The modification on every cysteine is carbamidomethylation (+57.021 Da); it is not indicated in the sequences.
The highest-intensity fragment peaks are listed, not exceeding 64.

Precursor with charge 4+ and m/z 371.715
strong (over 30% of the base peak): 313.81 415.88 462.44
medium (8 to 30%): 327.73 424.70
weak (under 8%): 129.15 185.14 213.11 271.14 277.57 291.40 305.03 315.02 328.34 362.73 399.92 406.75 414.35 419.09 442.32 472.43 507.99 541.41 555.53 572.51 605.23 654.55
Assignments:
m/z 605.23: y5
m/z 415.88: y7(2+)
m/z 277.57: y7(3+)
m/z 472.43: y8(2+)
m/z 424.70: y11(3+)
m/z 462.44: y12(3+)
m/z 213.11: b2
m/z 541.41: b5
m/z 327.73: b6(2+)
m/z 406.75: y7-H2O(2+)
m/z 185.14: a2
m/z 442.32: a4
Candidate peptides:
* VIKEALPKEEAEK 99%
Modified residues: none
Calculated mass: 1482.8294 Da
Share of listed intensity explained: 77%
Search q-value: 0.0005
From protein: Large ribosomal subunit protein bL12 (rplL, A6QEJ2)
Organism: Staphylococcus aureus
Precursor neutral mass: 1482.831 Da

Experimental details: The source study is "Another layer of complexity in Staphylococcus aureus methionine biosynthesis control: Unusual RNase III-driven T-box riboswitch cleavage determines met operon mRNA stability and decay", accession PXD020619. Species sampled: Staphylococcus aureus subsp. aureus str. Newman. The sample: strain: Newman; material: cells; medium: chemically defined medium without methionine; treatment: methionine addition after methionine deprivation; dose: 10 mM methionine. Proteins were cut into peptides with trypsin. The fragment scans are low resolution (about ±0.5 m/z).